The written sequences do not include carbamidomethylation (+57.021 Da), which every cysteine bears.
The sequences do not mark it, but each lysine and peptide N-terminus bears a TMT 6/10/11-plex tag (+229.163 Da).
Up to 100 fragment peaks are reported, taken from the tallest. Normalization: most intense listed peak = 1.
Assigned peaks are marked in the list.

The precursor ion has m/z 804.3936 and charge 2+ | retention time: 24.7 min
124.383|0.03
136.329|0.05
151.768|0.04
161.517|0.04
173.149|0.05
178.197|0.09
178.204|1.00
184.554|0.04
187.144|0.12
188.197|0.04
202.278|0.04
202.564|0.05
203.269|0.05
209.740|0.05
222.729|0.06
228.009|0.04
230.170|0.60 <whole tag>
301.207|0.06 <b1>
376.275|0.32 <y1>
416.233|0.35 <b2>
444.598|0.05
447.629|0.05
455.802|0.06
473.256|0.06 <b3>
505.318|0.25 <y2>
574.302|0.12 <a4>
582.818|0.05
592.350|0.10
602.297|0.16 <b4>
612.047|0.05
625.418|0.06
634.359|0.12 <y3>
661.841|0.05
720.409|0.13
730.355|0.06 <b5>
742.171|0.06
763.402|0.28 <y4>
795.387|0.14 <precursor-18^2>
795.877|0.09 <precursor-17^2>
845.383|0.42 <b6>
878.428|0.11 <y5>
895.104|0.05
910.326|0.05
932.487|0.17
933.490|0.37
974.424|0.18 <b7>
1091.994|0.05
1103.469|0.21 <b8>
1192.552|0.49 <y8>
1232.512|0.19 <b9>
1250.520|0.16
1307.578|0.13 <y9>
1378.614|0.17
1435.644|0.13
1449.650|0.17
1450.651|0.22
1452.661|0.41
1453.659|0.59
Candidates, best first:
#1 ADGEQDEEEK (confidence 99%)
Error: -0.1 ppm; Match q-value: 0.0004; From protein: Cell division cycle and apoptosis regulator protein 1 (Ccar1, Q8CH18); Location: 605-614; Organism: Mus musculus; Measured neutral mass: 1606.773 Da

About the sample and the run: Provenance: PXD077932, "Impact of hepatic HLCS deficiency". The sample was prepared from Mus musculus. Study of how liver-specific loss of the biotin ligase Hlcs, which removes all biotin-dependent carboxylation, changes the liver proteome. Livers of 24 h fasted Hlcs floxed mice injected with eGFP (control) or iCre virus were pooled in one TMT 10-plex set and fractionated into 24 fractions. Peptides were produced with trypsin as the protease. Acquired on Orbitrap Fusion Lumos with HCD.